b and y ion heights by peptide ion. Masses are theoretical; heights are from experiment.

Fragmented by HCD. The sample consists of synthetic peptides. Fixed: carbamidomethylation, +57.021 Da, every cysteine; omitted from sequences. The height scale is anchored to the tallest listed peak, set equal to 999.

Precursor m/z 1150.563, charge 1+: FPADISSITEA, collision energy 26
245.128	126	b2
316.166	122	b3
320.145	96	y3
431.193	660	b4
544.277	999	b5
631.309	557	b6
718.341	604	b7
831.425	742	b8
932.472	363	b9
1003.494	118	y10
1061.515	537	b10

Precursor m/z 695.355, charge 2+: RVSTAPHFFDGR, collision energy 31
175.119	247	y1
232.140	999	y2
347.167	28	y3
375.206	92	b7^2
444.257	31	b4
448.741	65	b8^2
494.236	19	y4
515.294	77	b5
579.788	66	b10^2
608.299	19	b11^2
617.304	24	y11^2
641.304	44	y5
749.405	46	b7
778.363	23	y6
875.416	115	y7
896.474	26	b8
946.453	40	y8
1134.533	78	y10
1158.569	593	b10
1215.591	51	b11
1233.601	112	y11

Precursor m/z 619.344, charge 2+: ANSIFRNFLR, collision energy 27
175.119	999	y1
186.087	215	b2
273.119	254	b3
288.203	96	y2
426.746	63	y6^2
435.271	51	y3
475.746	46	b8^2
483.288	75	y7^2
526.804	77	y8^2
532.288	73	b9^2
549.314	140	y4
689.373	150	b6
803.416	82	b7
950.484	188	b8
1063.568	876	b9

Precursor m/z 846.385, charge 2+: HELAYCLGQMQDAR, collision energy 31
175.119	140	y1
246.156	614	y2
267.109	999	b2
361.183	60	y3
380.193	296	b3
451.230	261	b4
489.242	30	y4
614.293	117	b5
620.282	76	y5
748.341	55	y6
774.324	109	b6
805.362	354	y7
887.408	87	b7
918.446	237	y8
1072.488	39	b9
1078.477	464	y9
1203.529	37	b10
1241.540	530	y10
1312.577	589	y11
1425.661	973	y12
1446.614	95	b12
1554.704	329	y13

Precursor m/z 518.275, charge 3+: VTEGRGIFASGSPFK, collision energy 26
147.113	25	y1
201.123	140	b2
294.181	5	y2
311.663	14	y6^2
347.182	8	y7^2
357.201	14	b7^2
391.234	76	y3
420.716	21	y8^2
430.735	18	b8^2
466.253	11	b9^2
478.266	20	y4
509.769	9	b10^2
535.287	78	y5
543.289	3	b5
583.819	2	y11^2
600.310	14	b6
612.330	178	y12^2
622.320	205	y6
676.852	907	y13^2
693.357	156	y7
713.394	106	b7
727.375	999	y14^2
840.425	62	y8
860.462	46	b8
931.500	22	b9
1010.531	4	y10

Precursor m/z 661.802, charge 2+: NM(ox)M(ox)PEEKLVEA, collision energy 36
219.098	86	y2
262.086	999	b2
318.166	50	y3
409.121	283	b3
457.745	47	y8^2
559.345	95	y5
635.216	71	b5
688.388	67	y6
764.259	130	b6
817.430	33	y7
892.354	52	b7
914.483	198	y8
1005.438	85	b8
1061.518	24	y9
1104.506	26	b9

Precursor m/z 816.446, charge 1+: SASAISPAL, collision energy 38
132.102	62	y1
159.076	575	b2
203.139	272	y2
246.108	554	b3
300.192	999	y3
317.146	426	b4
387.224	295	y4
430.230	87	b5
517.262	20	b6

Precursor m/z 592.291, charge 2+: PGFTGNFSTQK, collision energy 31
147.113	385	y1
155.081	999	b2
275.171	89	y2
302.150	370	b3
376.219	142	y3
403.198	97	b4
460.219	46	b5
463.251	234	y4
574.262	157	b6
610.320	133	y5
721.330	69	b7
724.362	108	y6
781.384	458	y7
882.432	454	y8
1029.500	271	y9
1086.521	481	y10

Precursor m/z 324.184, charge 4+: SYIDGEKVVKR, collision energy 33
175.119	756	y1
251.103	56	b2
303.214	243	y2
315.227	160	y5^2
402.282	707	y3
408.259	347	y7^2
465.772	397	y8^2
501.351	999	y4
522.314	36	y9^2
629.446	446	y5
758.488	65	y6
815.510	119	y7
930.537	64	y8

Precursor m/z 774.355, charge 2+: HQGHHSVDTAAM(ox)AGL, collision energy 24
266.125	134	b2
407.196	118	y4
571.260	215	b11^2
644.778	999	b12^2
650.318	104	y7
680.297	969	b13^2
708.807	495	b14^2
765.345	485	y8
783.365	120	b7
898.391	146	b8
1070.476	192	b10
1141.513	203	b11
1282.584	153	y13

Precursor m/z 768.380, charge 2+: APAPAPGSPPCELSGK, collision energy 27
147.113	37	y1
169.097	285	b2
204.134	49	y2
240.134	278	b3
291.166	91	y3
337.187	153	b4
404.250	50	y4
408.224	338	b5
444.218	28	y8^2
564.771	999	y11^2
600.290	89	y12^2
648.816	944	y13^2
649.330	460	b8
684.335	303	y14^2
732.861	175	y15^2
790.376	32	y7
887.429	353	y8
974.461	66	y9
1031.483	85	y10
1128.535	744	y11
1199.573	107	y12
1245.593	61	b13
1296.625	212	y13
1332.625	30	b14
1367.662	107	y14

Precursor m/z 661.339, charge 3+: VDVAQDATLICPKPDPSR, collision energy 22
175.119	8	y1
215.103	273	b2
286.145	69	y5^2
314.171	376	b3
359.204	268	y3
385.208	201	b4
398.719	23	y7^2
478.735	119	y8^2
513.267	114	b5
535.277	80	y9^2
571.283	35	y5
591.819	86	y10^2
628.294	67	b6
642.342	229	y11^2
677.861	310	y12^2
699.331	27	b7
706.366	7	b13^2
735.375	746	y13^2
796.431	41	y7
799.404	847	y14^2
812.406	21	b15^2
834.922	999	y15^2
884.457	323	y16^2
913.463	12	b9
941.970	166	y17^2
956.462	37	y8
1026.547	17	b10
1069.546	11	y9
1182.630	5	y10

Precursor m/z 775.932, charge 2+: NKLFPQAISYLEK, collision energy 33
147.113	77	y1
243.145	493	b2
276.155	84	y2
356.229	592	b3
389.239	111	y3
456.769	11	b8^2
503.298	391	b4
524.787	59	y9^2
552.303	110	y4
598.322	23	y10^2
639.335	281	y5
718.911	35	y12^2
728.409	13	b6
752.419	108	y6
799.446	22	b7
823.456	129	y7
912.530	20	b8
951.515	55	y8
999.562	15	b9
1048.567	999	y9
1162.625	25	b10
1195.636	475	y10
1275.710	17	b11
1308.720	179	y11
1404.752	11	b12

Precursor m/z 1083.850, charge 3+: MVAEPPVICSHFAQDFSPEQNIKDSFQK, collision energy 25
147.113	18	y1
231.116	428	b2
302.153	440	b3
431.196	245	b4
509.272	91	y4
624.299	52	y5
667.341	125	y11^2
752.394	104	y6
941.453	999	y16^2
1007.464	45	b18^2
1107.579	35	y9
1207.047	48	y20^2
1333.675	113	y11
1361.650	47	y23^2
1410.177	394	y24^2
1567.775	63	y13